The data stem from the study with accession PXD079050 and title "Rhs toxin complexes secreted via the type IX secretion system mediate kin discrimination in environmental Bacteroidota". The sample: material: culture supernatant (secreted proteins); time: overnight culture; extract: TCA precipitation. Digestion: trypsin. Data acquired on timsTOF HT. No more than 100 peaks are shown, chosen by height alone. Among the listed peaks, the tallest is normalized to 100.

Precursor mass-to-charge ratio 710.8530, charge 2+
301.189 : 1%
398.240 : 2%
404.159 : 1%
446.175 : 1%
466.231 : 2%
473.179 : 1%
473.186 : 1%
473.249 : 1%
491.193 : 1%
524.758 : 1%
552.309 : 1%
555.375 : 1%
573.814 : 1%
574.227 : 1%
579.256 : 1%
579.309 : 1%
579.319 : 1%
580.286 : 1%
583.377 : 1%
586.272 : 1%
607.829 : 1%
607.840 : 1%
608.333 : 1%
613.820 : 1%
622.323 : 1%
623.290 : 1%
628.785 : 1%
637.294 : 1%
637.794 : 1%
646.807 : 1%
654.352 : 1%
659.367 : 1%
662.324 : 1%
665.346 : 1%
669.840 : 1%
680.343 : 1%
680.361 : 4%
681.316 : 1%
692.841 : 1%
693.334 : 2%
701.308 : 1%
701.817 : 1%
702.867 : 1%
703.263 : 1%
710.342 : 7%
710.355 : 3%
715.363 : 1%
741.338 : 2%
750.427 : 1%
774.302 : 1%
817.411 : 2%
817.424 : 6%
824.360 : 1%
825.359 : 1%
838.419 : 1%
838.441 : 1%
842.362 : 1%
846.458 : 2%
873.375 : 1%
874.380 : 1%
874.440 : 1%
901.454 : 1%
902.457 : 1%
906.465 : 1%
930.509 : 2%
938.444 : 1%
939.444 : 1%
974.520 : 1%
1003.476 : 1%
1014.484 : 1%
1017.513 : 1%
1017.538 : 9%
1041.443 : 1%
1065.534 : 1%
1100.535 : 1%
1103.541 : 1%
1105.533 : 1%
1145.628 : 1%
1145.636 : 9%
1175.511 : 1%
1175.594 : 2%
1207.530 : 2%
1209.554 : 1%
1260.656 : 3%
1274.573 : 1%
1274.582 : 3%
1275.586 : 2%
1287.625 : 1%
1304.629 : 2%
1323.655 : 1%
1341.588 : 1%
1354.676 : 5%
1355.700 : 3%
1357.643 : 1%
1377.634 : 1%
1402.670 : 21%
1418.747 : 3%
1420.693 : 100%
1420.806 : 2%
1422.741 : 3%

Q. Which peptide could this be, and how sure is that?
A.
1. C(+57.02)DKSLHTLFGDK - firm

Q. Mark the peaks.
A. 466.23 is y4, 579.31 is y5, 680.36 is y6, 817.42 is y7, 930.51 is y8, 1017.54 is y9, 1145.64 is y10, 1260.66 is y11, 404.16 is b3, 491.19 is b4, 741.34 is b6, 580.29 is b10++, 1274.58 is b11, 637.79 is b11++, 622.32 is y11-NH3++, 473.18 is b4-H2O, 586.27 is b5-H2O, 824.36 is b7-H2O, 938.44 is b8-NH3, 628.79 is b11-H2O++, 1420.69 is precursor, 825.36 is b7-H2O 13C, 939.44 is b8-NH3 13C, 1275.59 is b11 13C

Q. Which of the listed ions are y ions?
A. y4, y5, y6, y7, y8, y9, y10 and y11.